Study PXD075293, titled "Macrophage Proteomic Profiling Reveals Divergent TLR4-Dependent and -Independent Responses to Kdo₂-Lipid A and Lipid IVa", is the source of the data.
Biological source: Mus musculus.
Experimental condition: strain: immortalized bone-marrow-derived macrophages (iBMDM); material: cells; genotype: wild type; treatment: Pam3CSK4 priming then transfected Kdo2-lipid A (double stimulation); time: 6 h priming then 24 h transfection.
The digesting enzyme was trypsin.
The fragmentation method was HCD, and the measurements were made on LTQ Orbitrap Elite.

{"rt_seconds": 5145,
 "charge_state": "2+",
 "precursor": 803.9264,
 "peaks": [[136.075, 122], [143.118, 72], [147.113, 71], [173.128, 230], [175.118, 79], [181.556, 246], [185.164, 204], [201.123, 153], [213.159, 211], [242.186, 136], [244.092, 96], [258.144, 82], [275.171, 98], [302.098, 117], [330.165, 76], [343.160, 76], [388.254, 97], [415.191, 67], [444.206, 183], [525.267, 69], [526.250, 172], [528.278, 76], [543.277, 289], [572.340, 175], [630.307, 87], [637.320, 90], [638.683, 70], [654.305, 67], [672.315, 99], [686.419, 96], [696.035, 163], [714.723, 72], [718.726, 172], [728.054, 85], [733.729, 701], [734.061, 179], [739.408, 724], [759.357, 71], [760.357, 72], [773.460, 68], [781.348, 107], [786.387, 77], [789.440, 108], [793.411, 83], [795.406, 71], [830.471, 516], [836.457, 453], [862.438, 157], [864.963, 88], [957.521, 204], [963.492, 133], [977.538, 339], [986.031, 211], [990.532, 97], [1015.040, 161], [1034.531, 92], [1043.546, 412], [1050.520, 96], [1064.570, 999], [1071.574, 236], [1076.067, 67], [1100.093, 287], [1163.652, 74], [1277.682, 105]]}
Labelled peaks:
| m/z | ion |
|---|---|
| 147.113 | y1 |
| 173.128 | a2 |
| 201.123 | b2 |
| 258.144 | y2-NH3 |
| 275.171 | y2 |
| 330.165 | b3 |
| 343.160 | internal-ENV |
| 388.254 | y3 |
| 444.206 | b4 |
| 525.267 | b5-H2O |
| 526.250 | b5-NH3 |
| 543.277 | b5 |
| 630.307 | b6 |
| 686.419 | y7 |
| 760.357 | b7-NH3 |
| 795.406 | parent-NH3++ |
| 830.471 | y9 |
| 977.538 | y10 |
| 1064.570 | y11 |
| 1277.682 | y13 |
Proposed peptide: SIENVSFGSGGALLQK, 0.99
PTMs: none; Chemical formula: C70H115N19O24; Cleavages seen: 10 of 15; Measured neutral mass: 1605.838 Da